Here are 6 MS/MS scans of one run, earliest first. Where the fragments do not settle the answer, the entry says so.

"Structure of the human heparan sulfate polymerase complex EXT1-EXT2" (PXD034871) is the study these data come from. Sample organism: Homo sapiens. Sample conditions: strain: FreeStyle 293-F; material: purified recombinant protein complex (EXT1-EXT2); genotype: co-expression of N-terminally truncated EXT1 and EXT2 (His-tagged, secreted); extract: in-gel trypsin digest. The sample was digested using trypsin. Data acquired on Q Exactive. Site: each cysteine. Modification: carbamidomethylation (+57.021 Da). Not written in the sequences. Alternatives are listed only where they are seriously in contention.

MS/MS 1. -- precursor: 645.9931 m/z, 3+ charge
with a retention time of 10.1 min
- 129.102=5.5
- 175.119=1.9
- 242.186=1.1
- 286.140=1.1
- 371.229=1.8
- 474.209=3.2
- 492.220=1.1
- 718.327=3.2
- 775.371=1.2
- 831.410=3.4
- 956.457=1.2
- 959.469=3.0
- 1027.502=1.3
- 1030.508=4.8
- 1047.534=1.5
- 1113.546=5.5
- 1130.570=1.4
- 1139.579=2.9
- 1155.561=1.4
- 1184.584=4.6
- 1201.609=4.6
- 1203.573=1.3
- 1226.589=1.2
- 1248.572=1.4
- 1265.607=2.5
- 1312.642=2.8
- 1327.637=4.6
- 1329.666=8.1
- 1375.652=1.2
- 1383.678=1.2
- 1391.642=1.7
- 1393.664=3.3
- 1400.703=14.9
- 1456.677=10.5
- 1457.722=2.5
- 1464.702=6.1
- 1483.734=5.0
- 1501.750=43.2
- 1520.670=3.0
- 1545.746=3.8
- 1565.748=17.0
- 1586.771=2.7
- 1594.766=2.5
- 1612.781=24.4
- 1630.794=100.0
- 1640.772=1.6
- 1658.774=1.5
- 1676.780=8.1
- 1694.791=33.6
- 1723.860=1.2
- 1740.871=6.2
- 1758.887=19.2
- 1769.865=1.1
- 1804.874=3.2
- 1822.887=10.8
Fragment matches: y_1 +R 175.119; y_3 +W[Oxidation]D 492.220; y_8 1047.534; y_10 +AM[Oxidation] 1265.607; y_11 +Q 1393.664; y_12 +A 1464.702; y_13 +T 1565.748; y_14 +E 1694.791; y_15 +K 1822.887; b_2 +IK 242.186; b_3 +E 371.229; y_3-H2O 474.209; y_5-NH3 718.327; y_6-NH3 831.410; y_7-NH3 959.469; y_8-NH3 1030.508; y_9-CH4SO 1130.570; y_10-CH4SO 1201.609; y_10-NH3 1248.572; y_11-CH4SO 1329.666; y_11-H2O 1375.652; y_12-CH4SO 1400.703; y_13-CH4SO 1501.750; y_14-CH4SO 1630.794; y_14-H2O 1676.780; y_15-CH4SO 1758.887; y_15-H2O 1804.874
Best hit: IKETAQAM[Oxidation]AQLSRW[Oxidation]DR
Estimated probability: 75%
Close rivals: something else (25%)

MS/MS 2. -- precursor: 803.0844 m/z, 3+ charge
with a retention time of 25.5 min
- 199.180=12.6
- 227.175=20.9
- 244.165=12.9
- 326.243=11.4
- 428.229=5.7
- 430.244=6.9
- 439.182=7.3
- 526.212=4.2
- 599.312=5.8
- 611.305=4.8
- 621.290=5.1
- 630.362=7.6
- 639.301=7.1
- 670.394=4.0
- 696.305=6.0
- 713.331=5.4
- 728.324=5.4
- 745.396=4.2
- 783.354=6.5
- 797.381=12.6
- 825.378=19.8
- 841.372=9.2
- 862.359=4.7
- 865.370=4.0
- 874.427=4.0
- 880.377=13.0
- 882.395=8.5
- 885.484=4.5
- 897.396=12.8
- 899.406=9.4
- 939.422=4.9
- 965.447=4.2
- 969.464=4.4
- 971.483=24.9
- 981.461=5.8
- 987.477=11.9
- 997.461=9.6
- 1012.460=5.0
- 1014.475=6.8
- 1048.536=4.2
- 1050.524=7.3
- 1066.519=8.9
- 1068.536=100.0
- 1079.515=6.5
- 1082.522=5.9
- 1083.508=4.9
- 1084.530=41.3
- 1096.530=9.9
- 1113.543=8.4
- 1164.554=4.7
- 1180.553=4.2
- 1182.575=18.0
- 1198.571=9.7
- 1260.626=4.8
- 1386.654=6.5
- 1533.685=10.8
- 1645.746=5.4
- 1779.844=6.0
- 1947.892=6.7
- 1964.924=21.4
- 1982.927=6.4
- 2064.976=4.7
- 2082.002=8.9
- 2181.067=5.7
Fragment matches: y_2 +PK 244.165; y_3 +W 430.244; y_5 +SL 630.362; y_7 +ED 874.427; y_8 +P 971.483; y_9 +P 1068.536; y_10 +N 1182.575; y_16 1982.927; y_17 +V 2082.002; y_18 +V 2181.067; b_2 +LL 227.175; b_3 +V 326.243; y_9-H2O 1050.524; y_16-H2O 1964.924; y_17-NH3 2064.976; y_18-NH3^2 1082.522; a_2 199.180; internal PPED 439.182; internal PPEDS 526.212; internal PPEDSL 639.301; internal PEDSLW 728.324
Best hit: LLVVW[Oxidation]NNQNKNPPEDSLWPK
Estimated probability: 45%
Close rivals: LLVVWNNQNKNPP[Oxidation]EDSLWPK (10%); LLVVWNNQNKNP[Oxidation]PEDSLWPK (10%); something else (35%)
Localization is not certain.

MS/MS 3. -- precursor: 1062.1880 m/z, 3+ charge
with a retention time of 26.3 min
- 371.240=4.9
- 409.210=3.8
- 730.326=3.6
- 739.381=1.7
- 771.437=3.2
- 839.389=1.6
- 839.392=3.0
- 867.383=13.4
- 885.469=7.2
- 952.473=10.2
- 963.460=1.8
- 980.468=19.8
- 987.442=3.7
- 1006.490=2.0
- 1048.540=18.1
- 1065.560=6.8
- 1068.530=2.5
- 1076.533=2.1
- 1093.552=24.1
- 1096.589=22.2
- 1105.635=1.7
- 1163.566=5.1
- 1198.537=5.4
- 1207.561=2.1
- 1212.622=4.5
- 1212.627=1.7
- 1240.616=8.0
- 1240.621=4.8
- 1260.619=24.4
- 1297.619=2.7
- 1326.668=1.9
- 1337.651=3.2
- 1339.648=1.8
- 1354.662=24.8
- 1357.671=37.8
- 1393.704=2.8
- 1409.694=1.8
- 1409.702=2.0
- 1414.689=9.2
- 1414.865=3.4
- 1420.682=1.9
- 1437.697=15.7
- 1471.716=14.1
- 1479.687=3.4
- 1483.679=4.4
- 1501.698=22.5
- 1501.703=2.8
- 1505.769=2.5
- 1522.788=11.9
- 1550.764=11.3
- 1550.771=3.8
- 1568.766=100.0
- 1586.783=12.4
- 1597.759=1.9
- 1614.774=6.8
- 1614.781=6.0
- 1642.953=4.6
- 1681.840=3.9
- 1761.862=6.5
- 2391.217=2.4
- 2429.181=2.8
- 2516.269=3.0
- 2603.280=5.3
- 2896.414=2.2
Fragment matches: y_3 +VPR 371.240; y_7 771.437; y_8 +N 885.469; y_9 +Y 1048.540; y_10 +D 1163.566; y_11 +P 1260.619; y_12 +P 1357.671; y_13 +G 1414.689; y_14 +G 1471.716; y_15 +P 1568.766; y_16 +L 1681.840; b_6 730.326; b_7 +H 867.383; b_8 +L 980.468; b_9 +L 1093.552; b_10 +F 1240.621; b_11 +N 1354.662; b_12 +M[Oxidation] 1501.703; b_13 +L 1614.781; y_15-H2O 1550.764; b_9-NH3 1076.533; b_12-CH4SO 1437.697; b_12-H2O 1483.679; b_13-NH3 1597.759; a_7 839.389; a_8 952.473; a_9 1065.560; a_10 1212.627; a_11 1326.668; a_13 1586.783
Best hit: WDRGTNHLLFNM[Oxidation]LPGGPPDYNTALDVPR with an M+2 precursor
Estimated probability: 99%

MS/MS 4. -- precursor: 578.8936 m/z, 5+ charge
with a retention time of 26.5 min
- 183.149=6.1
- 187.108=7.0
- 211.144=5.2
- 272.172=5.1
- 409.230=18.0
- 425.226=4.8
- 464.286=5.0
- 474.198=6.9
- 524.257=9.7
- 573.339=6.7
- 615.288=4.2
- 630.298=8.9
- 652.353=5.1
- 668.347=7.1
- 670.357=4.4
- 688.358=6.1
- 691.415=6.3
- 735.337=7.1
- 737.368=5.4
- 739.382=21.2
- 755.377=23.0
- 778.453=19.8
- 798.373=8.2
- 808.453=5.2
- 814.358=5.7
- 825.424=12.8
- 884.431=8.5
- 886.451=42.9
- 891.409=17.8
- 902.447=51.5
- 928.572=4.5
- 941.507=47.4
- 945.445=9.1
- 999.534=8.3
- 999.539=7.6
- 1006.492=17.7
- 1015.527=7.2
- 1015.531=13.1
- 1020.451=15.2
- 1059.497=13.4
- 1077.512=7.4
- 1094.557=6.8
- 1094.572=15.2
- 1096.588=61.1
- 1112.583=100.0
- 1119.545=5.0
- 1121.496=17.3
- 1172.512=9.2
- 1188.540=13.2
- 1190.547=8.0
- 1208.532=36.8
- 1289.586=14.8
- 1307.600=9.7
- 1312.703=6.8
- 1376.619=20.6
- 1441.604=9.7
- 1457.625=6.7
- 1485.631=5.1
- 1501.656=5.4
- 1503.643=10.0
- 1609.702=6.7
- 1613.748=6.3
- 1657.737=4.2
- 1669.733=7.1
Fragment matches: no assignments
Best hit: unknown

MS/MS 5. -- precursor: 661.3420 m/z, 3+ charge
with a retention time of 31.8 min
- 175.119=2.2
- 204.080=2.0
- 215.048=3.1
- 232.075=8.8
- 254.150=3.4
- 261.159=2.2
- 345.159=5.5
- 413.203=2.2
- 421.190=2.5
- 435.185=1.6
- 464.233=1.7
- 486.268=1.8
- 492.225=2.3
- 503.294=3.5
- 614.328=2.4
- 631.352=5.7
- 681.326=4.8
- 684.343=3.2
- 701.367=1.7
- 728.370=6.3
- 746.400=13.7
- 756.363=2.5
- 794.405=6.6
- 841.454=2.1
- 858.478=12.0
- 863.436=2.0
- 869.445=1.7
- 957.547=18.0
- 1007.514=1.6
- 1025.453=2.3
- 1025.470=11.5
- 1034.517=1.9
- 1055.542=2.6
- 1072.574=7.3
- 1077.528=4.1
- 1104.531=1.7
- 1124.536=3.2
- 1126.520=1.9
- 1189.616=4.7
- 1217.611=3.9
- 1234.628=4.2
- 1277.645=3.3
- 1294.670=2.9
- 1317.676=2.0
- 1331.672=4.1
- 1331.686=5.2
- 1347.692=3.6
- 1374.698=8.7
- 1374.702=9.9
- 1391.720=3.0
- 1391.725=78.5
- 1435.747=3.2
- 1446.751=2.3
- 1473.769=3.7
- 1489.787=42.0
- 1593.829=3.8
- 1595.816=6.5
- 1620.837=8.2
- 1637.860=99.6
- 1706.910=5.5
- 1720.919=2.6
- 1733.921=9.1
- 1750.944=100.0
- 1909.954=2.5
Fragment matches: y_1 +R 175.119; y_4 +NTL 503.294; y_5 +Q 631.352; y_7 +LN 858.478; y_8 +V 957.547; y_11 +SID[Cation:Na] 1294.670; y_12 +P 1391.725; y_14 +FV 1637.860; y_15 +L 1750.944; b_2 +AC 232.075; b_3 +L 345.159; b_4 +F 492.225; b_9 1025.470; b_10 +V 1124.536; y_4-NH3 486.268; y_5-NH3 614.328; y_6-NH3 728.370; y_7-NH3 841.454; y_9-NH3 1077.528; y_11-NH3 1277.645; y_12-NH3 1374.698; y_13-NH3 1473.769; y_14-NH3 1620.837; y_15-NH3 1733.921; a_2 204.080; a_4 464.233; internal LF 261.159; internal CLF 421.190; internal PSID[Cation:Na] 435.185
Best hit: ACLFVPSIDVLNQNTLR plus a sodium ion in place of a proton (+21.982 Da), site not determined
Estimated probability: 90%

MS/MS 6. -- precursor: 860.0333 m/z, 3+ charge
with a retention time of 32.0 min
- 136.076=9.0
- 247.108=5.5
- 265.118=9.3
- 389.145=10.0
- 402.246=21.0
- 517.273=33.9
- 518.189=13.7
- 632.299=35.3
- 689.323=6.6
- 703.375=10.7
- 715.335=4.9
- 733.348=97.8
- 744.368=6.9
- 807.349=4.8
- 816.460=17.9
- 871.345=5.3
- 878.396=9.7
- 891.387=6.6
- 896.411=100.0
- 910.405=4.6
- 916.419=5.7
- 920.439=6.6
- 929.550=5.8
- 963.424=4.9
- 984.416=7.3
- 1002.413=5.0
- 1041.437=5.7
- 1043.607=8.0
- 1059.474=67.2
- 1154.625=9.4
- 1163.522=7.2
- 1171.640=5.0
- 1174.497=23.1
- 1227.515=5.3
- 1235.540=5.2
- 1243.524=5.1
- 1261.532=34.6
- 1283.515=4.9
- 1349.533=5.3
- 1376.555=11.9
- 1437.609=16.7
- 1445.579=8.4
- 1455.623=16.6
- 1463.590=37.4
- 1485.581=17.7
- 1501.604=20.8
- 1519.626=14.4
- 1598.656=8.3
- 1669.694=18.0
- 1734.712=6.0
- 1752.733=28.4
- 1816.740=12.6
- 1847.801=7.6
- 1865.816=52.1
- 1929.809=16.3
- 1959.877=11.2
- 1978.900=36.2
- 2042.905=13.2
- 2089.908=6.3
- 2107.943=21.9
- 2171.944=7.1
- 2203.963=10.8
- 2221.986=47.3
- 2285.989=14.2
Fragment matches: y_3 +INR 402.246; y_4 +D 517.273; y_5 +D 632.299; y_6 +T 733.348; y_7 +Y 896.411; y_8 +Y 1059.474; y_9 +D 1174.497; y_10 +S 1261.532; y_12 +SD[Cation:Na] 1485.581; y_13 +I 1598.656; y_14 +A 1669.694; y_15 +M[Oxidation] 1816.740; y_16 +L 1929.809; y_17 +L 2042.905; y_18 +E 2171.944; y_19 +N 2285.989; b_13 1519.626; y_6-H2O 715.335; y_7-H2O 878.396; y_10-H2O 1243.524; y_15-CH4SO 1752.733; y_16-CH4SO 1865.816; y_17-CH4SO 1978.900; y_18-CH4SO 2107.943; y_19-CH4SO 2221.986; b_3-H2O 389.145; b_4-H2O 518.189; b_7-H2O 891.387; b_10-NH3 1163.522; b_13-CH4SO 1455.623; b_13-H2O 1501.604; a_2 265.118; immonium Y 136.076
Best hit: EYNELLM[Oxidation]AISDSDYYTDDINR with a sodium ion in place of a proton (+21.982 Da) (unlocalised)
Estimated probability: 90%